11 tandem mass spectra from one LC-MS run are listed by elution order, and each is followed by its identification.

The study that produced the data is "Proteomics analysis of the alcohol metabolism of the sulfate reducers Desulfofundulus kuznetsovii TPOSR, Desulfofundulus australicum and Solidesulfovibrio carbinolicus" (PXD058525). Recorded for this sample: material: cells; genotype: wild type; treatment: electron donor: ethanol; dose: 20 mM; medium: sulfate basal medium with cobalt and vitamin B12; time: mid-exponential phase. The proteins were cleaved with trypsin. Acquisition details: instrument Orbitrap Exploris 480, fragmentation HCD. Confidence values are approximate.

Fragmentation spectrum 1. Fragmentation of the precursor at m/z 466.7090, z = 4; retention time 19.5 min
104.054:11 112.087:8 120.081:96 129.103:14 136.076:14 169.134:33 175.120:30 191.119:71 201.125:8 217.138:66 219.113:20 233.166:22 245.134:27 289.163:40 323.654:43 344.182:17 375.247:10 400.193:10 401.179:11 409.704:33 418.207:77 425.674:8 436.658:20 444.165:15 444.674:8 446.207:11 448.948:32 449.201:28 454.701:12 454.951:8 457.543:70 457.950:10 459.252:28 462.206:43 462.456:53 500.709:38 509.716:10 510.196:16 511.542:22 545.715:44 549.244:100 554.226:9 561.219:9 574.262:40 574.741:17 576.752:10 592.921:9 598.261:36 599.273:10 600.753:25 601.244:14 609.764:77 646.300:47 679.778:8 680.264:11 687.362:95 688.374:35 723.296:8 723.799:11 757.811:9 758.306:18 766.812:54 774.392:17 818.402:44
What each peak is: 549.244 -> y4; 120.081 -> imm. F; 609.764 -> b11 2+; 418.207 -> y3; 191.119 -> a2; 766.812 -> y13 2+; 462.456 -> p-NH3 4+; 646.300 -> y5; 462.206 -> p-H2O 4+; 323.654 -> y5 2+; 289.163 -> y2; 598.261 -> y15 3+; 448.948 -> y15 4+; 175.120 -> y1; 449.201 -> y15 4+ iso1; 600.753 -> b11-H2O 2+; 511.542 -> y13 3+; 219.113 -> b2; 758.306 -> y13-NH3 2+; 774.392 -> y6; 601.244 -> b11-NH3 2+; 136.076 -> imm. Y; 104.054 -> imm. M; 401.179 -> y3-NH3; 723.799 -> b13 2+; 400.193 -> y3-H2O; 757.811 -> y13-H2O 2+; 561.219 -> y9-NH3 2+; 679.778 -> y11 2+; 112.087 -> imm. R-NH3; 723.296 -> y12 2+; 201.125 -> int IS
Proposed sequence: AFISSGYNPDKPMENR plus a calcium ion in place of two protons (+37.947 Da), site not determined (0.90)

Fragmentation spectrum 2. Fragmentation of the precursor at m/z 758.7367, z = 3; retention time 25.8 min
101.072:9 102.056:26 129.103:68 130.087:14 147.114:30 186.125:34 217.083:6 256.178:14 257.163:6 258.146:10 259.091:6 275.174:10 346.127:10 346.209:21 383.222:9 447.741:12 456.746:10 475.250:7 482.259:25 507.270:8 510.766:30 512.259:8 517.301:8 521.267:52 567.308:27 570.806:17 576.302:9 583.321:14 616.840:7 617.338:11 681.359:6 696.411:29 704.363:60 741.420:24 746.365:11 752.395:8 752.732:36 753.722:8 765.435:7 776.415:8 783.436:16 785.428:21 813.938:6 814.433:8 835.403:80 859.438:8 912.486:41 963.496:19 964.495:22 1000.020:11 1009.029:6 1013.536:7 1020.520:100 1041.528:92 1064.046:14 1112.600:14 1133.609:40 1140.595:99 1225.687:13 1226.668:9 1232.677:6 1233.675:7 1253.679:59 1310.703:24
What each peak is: 1020.520 -> y10; 1140.595 -> b10; 1041.528 -> b9; 835.403 -> y8; 129.103 -> y1-H2O; 704.363 -> y7; 1253.679 -> b11; 521.267 -> b9 2+; 912.486 -> b8; 1133.609 -> y11; 752.732 -> p-NH3 3+; 186.125 -> int GK; 510.766 -> y10 2+; 147.114 -> y1; 696.411 -> b6; 567.308 -> y11 2+; 102.056 -> imm. E; 482.259 -> y9 2+; 1310.703 -> b12; 964.495 -> b18 2+; 346.209 -> y3; 785.428 -> b14 2+; 963.496 -> y9; 570.806 -> b10 2+; 783.436 -> b7; 130.087 -> y1-NH3; 1112.600 -> a10; 1064.046 -> b20 2+; 256.178 -> b2; 583.321 -> b5; 1225.687 -> a11; 447.741 -> b8-H2O 2+; 617.338 -> y12 2+ iso1; 1000.020 -> b19 2+; 258.146 -> y2-NH3; 346.127 -> int SEE; 275.174 -> y2; 456.746 -> b8 2+; 576.302 -> y5; 101.072 -> imm. Q; 383.222 -> b7-H2O 2+; 776.415 -> b14-H2O 2+; 814.433 -> b15 2+ iso1; 752.395 -> p-H2O 3+; 512.259 -> b9-H2O 2+; 1233.675 -> y12 iso1; 616.840 -> y12 2+; 765.435 -> b7-H2O; 475.250 -> y4; 1013.536 -> a9; 813.938 -> b15 2+; 217.083 -> int SE; 1232.677 -> y12; 681.359 -> y13 2+; 257.163 -> y2-H2O
Proposed sequence: RVPETLSEEVIGKMGATEAQK as its M+1 isotope (0.99)
Calculated mass: 2272.1733 Da | Cleavages seen: 17 of 20 | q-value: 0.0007 | Order taken from the database: R1-V2, P3-T5

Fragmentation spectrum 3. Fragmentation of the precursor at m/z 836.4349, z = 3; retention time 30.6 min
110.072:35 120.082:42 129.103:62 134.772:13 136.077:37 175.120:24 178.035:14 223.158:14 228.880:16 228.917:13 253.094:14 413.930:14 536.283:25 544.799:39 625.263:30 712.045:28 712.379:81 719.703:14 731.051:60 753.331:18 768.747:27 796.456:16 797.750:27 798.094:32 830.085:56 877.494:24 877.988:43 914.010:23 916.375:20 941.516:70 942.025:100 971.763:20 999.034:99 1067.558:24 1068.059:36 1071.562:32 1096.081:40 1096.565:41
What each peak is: 942.025 -> y16 2+ iso1; 999.034 -> y17 2+; 941.516 -> y16 2+; 731.051 -> y19 3+; 830.085 -> p-H2O 3+; 877.988 -> y14 2+ iso1; 1096.081 -> y19 2+; 544.799 -> y9 2+; 136.077 -> imm. Y; 1068.059 -> y18 2+ iso1; 110.072 -> imm. H; 1071.562 -> y9-NH3; 625.263 -> b6; 768.747 -> y20 3+; 536.283 -> y9-NH3 2+; 1067.558 -> y18 2+; 175.120 -> y1; 877.494 -> y14 2+; 916.375 -> b9; 753.331 -> b8; 253.094 -> int HD
Proposed sequence: DSLGHDGAYIYILPPSRAELYR as its M+1 isotope (0.90)
Calculated mass: 2505.2652 Da | Cleavages seen: 9 of 21 | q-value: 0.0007 | Order taken from the database: D1-S2, G7-A8, I10-L13, P14-Y21

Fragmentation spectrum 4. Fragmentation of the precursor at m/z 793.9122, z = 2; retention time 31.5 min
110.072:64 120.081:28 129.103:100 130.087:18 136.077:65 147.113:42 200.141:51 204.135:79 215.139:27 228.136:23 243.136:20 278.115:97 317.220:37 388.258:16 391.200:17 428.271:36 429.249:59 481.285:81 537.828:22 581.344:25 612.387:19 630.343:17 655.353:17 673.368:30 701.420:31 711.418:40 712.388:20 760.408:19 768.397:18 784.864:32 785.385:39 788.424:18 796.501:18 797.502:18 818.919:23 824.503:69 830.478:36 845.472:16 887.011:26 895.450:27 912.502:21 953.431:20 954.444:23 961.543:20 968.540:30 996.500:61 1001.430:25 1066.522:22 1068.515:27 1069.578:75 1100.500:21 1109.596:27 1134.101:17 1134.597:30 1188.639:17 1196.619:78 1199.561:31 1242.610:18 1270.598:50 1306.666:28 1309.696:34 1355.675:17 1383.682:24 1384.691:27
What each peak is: 129.103 -> y1-H2O; 278.115 -> b2; 204.135 -> y2; 1196.619 -> y12; 136.077 -> imm. Y; 996.500 -> y10; 1270.598 -> b12; 147.113 -> y1; 785.385 -> p-NH3 2+; 317.220 -> y3; 1309.696 -> y13; 701.420 -> y7; 1199.561 -> b11; 1109.596 -> y11; 895.450 -> y9; 1384.691 -> b13 iso1; 1001.430 -> b9; 1383.682 -> b13; 1100.500 -> b10; 1242.610 -> a12; 130.087 -> y1-NH3; 391.200 -> b3; 655.353 -> y13 2+; 388.258 -> y4
Proposed sequence: YNLSLTGDDVVALGK + a sodium ion in place of a proton (+21.982 Da) (site open) (0.90)

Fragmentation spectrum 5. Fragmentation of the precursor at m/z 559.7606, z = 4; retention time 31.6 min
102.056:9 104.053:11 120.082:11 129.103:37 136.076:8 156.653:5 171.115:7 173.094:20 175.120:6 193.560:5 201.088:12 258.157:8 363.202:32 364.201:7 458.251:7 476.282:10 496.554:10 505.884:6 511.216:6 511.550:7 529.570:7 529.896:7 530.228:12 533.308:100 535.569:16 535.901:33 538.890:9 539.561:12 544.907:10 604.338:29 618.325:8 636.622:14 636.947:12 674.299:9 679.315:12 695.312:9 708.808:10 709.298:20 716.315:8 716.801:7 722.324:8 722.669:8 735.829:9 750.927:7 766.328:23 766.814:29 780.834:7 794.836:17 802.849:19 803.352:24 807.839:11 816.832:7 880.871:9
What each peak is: 533.308 -> y5; 363.202 -> y3; 604.338 -> y6; 766.328 -> b14 2+; 709.298 -> b13 2+; 173.094 -> a2; 201.088 -> b2; 679.315 -> y19 3+; 120.082 -> imm. F; 104.053 -> imm. M; 807.839 -> b15-H2O 2+; 476.282 -> y4; 708.808 -> y13 2+; 102.056 -> imm. E; 880.871 -> b17 2+; 722.324 -> y20 3+; 258.157 -> y2-H2O; 618.325 -> b6; 816.832 -> b15 2+; 171.115 -> int GL; 175.120 -> y1
Proposed sequence: AEKFAAMAEIMGENTAGLSTR and a calcium ion in place of two protons (+37.947 Da), position not fixed by the fragments (0.90)

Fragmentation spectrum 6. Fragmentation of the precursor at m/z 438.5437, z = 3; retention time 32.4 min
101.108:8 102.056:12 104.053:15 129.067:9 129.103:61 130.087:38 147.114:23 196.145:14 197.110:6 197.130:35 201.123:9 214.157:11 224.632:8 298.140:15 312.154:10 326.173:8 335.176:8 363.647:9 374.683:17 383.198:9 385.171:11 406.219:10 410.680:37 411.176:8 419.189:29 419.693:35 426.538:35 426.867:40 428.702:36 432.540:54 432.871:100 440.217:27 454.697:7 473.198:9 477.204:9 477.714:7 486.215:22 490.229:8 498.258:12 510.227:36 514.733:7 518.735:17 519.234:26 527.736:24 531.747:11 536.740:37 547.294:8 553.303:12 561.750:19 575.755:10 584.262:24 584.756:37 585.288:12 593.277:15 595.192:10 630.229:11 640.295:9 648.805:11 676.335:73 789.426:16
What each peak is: 432.871 -> p-NH3 3+; 129.103 -> y1-H2O; 432.540 -> p-H2O 3+; 130.087 -> y1-NH3; 536.740 -> y10 2+; 428.702 -> y8 2+; 419.693 -> y8-H2O 2+; 440.217 -> b4-H2O; 527.736 -> y10-H2O 2+; 147.114 -> y1; 486.215 -> y9 2+; 104.053 -> imm. M; 593.277 -> y11 2+; 553.303 -> b5-H2O; 214.157 -> a2; 630.229 -> y6; 406.219 -> y4; 363.647 -> y7-NH3 2+; 129.067 -> int AG; 477.204 -> y9-H2O 2+; 335.176 -> y3; 101.108 -> imm. K; 326.173 -> b3-NH3
Proposed sequence: QITDLLDAAGMK + a calcium ion in place of two protons (+37.947 Da) (site open) (0.90)

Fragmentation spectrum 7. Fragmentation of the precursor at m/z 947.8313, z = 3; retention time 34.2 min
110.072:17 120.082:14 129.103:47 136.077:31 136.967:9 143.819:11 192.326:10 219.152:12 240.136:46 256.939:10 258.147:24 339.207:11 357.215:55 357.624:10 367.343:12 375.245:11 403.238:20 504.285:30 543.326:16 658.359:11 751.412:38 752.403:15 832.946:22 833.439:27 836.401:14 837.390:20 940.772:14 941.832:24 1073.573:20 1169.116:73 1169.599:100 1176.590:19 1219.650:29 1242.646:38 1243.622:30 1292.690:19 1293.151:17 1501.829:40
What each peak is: 1169.599 -> b21-NH3 2+; 1169.116 -> y21 2+; 357.215 -> b3; 240.136 -> b2-H2O; 1501.829 -> y14; 751.412 -> y14 2+; 1242.646 -> y22 2+; 136.077 -> imm. Y; 504.285 -> b4; 1219.650 -> y11; 941.832 -> p-NH3 3+; 258.147 -> b2; 832.946 -> y15 2+; 1176.590 -> b10; 543.326 -> y5; 120.082 -> imm. F; 339.207 -> b3-H2O
Proposed sequence: EKVFPEFDALYPGKFTNVTNGITPR as its M+1 isotope (0.90)
Calculated mass: 2839.4545 Da | Cleavages seen: 7 of 24 | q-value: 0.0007 | Order taken from the database: E1-K2, P5-L10, P12-K14, F15-N20, G21-R25

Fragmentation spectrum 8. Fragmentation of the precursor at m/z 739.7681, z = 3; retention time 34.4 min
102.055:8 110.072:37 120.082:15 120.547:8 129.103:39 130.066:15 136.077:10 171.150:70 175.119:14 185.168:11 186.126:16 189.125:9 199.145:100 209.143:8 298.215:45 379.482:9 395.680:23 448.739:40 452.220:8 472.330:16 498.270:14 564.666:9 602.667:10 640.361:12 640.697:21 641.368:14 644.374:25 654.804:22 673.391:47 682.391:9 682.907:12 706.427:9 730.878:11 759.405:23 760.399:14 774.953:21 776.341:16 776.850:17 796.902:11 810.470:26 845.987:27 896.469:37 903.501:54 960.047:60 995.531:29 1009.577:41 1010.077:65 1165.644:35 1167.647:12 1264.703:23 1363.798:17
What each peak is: 199.145 -> b2; 171.150 -> a2; 1010.077 -> y20 2+ iso1; 960.047 -> y19 2+; 903.501 -> y18 2+; 673.391 -> y13-H2O 2+; 298.215 -> b3; 1009.577 -> y20 2+; 448.739 -> y8 2+; 110.072 -> imm. H; 896.469 -> y8; 1165.644 -> y11; 995.531 -> y9; 845.987 -> y17 2+; 810.470 -> y16 2+; 644.374 -> y6; 1264.703 -> y12; 759.405 -> y7; 774.953 -> y15 2+; 640.697 -> y19 3+ iso1; 472.330 -> y4; 186.126 -> int GK; 175.119 -> y1; 498.270 -> y9 2+; 640.361 -> y19 3+; 682.391 -> y13 2+
Proposed sequence: VVVLDAAGKVVGIVHDGDLLAR as its M+1 isotope (0.99)
Calculated mass: 2215.2689 Da | Cleavages seen: 15 of 21 | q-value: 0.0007 | Order taken from the database: G8-K9, G12-I13, G17-D18, L19-A21

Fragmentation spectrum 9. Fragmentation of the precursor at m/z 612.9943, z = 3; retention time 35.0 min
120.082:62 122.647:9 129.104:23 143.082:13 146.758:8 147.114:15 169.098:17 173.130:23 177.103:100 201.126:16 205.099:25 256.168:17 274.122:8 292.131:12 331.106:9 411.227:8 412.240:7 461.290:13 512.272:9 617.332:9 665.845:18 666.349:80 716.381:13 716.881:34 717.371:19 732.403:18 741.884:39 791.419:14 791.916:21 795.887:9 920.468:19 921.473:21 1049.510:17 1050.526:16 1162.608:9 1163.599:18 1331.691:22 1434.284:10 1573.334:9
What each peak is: 177.103 -> a2; 666.349 -> y12 2+ iso1; 120.082 -> imm. F; 716.881 -> y13 2+ iso1; 205.099 -> b2; 129.104 -> y1-H2O; 173.130 -> int SL-CO; 921.473 -> y8 iso1; 920.468 -> y8; 665.845 -> y12 2+; 732.403 -> y6; 169.098 -> int PA; 1049.510 -> y9; 201.126 -> int SL; 147.114 -> y1; 461.290 -> y3; 716.381 -> y13 2+; 292.131 -> b3; 1162.608 -> y10; 617.332 -> y11 2+; 274.122 -> b3-H2O; 411.227 -> int PALE
Proposed sequence: GFSLTPALEGMGVDWKK as its M+1 isotope (0.90)
Calculated mass: 1834.9288 Da | Cleavages seen: 11 of 16 | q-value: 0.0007 | Order taken from the database: G1-F2, G10-M11, G12-D14, W15-K16

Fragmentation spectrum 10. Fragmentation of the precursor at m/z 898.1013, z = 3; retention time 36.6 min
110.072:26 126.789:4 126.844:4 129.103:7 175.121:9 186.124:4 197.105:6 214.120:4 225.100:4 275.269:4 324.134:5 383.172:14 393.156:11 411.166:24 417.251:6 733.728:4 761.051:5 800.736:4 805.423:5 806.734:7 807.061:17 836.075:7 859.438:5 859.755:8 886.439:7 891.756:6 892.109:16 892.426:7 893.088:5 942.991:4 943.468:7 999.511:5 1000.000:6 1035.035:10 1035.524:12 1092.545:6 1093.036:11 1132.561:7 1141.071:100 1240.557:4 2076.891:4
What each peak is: 1141.071 -> y20 2+; 110.072 -> imm. H; 411.166 -> b4; 383.172 -> a4; 393.156 -> b4-H2O; 1035.035 -> y18 2+; 175.121 -> y1; 1132.561 -> y20-NH3 2+; 806.734 -> y21 3+; 1092.545 -> y19 2+; 417.251 -> y3; 197.105 -> int SH-CO; 999.511 -> y17 2+; 225.100 -> int SH
Proposed sequence: DASHPDALNYLGYSLAEEGRDLER as its M+1 isotope (0.90)
Calculated mass: 2690.2572 Da | Cleavages seen: 7 of 23 | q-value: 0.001 | Order taken from the database: D1-S3, L8-D21, L22-E23

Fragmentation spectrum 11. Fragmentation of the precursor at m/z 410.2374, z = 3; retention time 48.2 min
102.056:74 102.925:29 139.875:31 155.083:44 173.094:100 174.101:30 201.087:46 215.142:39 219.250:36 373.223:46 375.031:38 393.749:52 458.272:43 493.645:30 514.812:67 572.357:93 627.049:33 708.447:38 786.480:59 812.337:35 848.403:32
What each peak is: 173.094 -> a2; 572.357 -> y5; 102.056 -> imm. E; 514.812 -> y9 2+; 786.480 -> y7; 393.749 -> y7 2+; 201.087 -> b2; 373.223 -> y3; 458.272 -> y8 2+; 215.142 -> int TL
Proposed sequence: AELETLAKPTR (0.99)
Calculated mass: 1227.6823 Da | Precursor mass error: +6.6 ppm | Cleavages seen: 5 of 10 | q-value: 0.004 | Order taken from the database: A1-E2, T5-L6, A7-K8, P9-R11